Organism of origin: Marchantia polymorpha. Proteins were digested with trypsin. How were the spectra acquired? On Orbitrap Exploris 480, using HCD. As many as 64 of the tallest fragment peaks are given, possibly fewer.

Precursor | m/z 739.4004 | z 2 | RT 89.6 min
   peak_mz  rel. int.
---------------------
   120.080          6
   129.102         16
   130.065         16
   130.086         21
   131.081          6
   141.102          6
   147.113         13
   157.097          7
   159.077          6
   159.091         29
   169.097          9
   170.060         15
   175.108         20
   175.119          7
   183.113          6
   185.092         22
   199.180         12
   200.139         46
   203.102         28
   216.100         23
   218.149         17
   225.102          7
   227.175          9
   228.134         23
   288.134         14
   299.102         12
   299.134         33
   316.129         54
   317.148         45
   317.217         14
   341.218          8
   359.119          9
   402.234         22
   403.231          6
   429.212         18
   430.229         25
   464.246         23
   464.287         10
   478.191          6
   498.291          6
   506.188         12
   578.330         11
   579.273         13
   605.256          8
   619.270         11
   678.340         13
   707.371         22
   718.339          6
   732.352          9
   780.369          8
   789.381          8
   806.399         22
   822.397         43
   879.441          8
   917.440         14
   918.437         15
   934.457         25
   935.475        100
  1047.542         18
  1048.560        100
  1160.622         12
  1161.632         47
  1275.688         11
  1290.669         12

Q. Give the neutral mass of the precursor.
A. It comes to 1476.786 Da, via (m/z − 1.00728) × 2.

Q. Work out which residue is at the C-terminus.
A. Lysine, K.

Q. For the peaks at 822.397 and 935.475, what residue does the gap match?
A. The step is 113.078; leucine or isoleucine (L/I) has residue mass 113.084 and matches it.

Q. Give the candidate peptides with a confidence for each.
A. TTNILLDENFVAK, firm

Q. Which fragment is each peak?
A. imm(F) 120.080; y1-H2O 129.102; y1-NH3 130.086; y1 147.113; a2 175.108; b2-H2O 185.092; internal-IL-CO 199.180; y2-H2O 200.139; b2 203.102; y2 218.149; internal-IL 227.175; internal-NI 228.134; b3-H2O 299.134; b3 317.148; y3 317.217; internal-NIL 341.218; internal-DEN 359.119; a4 402.234; b4 430.229; y4 464.287; internal-DENF 506.188; y5 578.330; y6 707.371; y7 822.397; y8 935.475; y9 1048.560; y11 1275.688

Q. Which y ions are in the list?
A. y1, y2, y3, y4, y5, y6, y7, y8, y9 and y11.

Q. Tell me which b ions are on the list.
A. b2, b3 and b4.

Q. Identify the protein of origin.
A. Protein kinase domain-containing protein (AXG93_406s1640, A0A176VEG7), residues 681 to 693 (shared; other genes: 1).